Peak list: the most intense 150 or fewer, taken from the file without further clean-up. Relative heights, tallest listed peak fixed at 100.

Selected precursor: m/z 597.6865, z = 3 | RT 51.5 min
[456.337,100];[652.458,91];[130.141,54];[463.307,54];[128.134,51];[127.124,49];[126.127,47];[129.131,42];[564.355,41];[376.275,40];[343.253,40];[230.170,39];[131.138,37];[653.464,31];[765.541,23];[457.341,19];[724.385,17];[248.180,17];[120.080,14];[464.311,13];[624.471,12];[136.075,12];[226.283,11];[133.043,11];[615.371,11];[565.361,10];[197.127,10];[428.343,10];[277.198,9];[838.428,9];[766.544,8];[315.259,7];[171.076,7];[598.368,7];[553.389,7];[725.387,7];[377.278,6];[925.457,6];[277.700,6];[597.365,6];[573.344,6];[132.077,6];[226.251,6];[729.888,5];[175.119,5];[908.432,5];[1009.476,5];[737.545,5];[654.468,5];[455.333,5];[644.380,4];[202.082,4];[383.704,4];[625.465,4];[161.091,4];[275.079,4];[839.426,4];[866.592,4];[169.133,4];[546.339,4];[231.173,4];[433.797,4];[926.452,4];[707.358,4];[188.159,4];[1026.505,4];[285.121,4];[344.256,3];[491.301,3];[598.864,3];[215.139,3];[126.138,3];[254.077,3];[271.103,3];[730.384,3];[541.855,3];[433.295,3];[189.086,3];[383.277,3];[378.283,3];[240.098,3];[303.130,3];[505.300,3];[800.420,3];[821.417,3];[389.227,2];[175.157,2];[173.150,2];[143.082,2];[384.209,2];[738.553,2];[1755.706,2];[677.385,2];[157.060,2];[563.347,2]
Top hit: (+229.16)-LIPVITSNC(+57.02)TSK(+229.16)
Certainty: 0.99
Mods: a TMT 6/10/11-plex tag on the N-terminus, carbamidomethylation on C9 and a TMT 6/10/11-plex tag on K12
Formula: C73[13C]8H141N17[15N]2O23S
Calculated mass: 1790.0378 Da
Protein: CLIP-associating protein 1 (CLASP1, Q7Z460)
Residues: 445-456
Precursor neutral mass: 1790.038 Da
Residues the ladder does not order: none
Labelled peaks:
  376.28 y1
  463.31 y2
  564.36 y3
  724.39 y4
  838.43 y5
  925.46 y6
  1026.51 y7
  343.25 b1
  456.34 b2
  553.39 b3
  652.46 b4
  765.54 b5
  866.59 b6
  546.34 y3-H2O
  707.36 y4-NH3
  908.43 y6-NH3
  1009.48 y7-NH3
  315.26 a1
  428.34 a2
  737.55 a5
  161.09 internal TS-CO
  169.13 internal PV-CO
  171.08 internal TS-H2O
  189.09 internal TS
  197.13 internal PV
  202.08 internal SN
  215.14 internal IT
  275.08 internal NC(+57.02)
  285.12 internal TSN-H2O
  303.13 internal TSN
  133.04 imm. C(cam)
  230.17 cleaved tag
  126.13 tag reporter
  127.12 tag reporter
  128.13 tag reporter
  129.13 tag reporter
  130.14 tag reporter
  131.14 tag reporter
  231.17 cleaved tag iso1
  344.26 b1 iso1
  377.28 y1 iso1
  378.28 y1 iso2
  457.34 b2 iso1
  464.31 y2 iso1
  565.36 y3 iso1
  653.46 b4 iso1
  654.47 b4 iso2
  725.39 y4 iso1
  738.55 a5 iso1
  766.54 b5 iso1
  839.43 y5 iso1

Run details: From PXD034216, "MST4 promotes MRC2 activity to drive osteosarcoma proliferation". Organism: Homo sapiens. Conditions of this sample: strain: SaOS-2; material: osteosarcoma cells; tmt mix: MST4 overexpression and empty vector control, three replicates each. Proteins were digested with trypsin. Mass spectrometer: Orbitrap Fusion. Fragmentation method: HCD.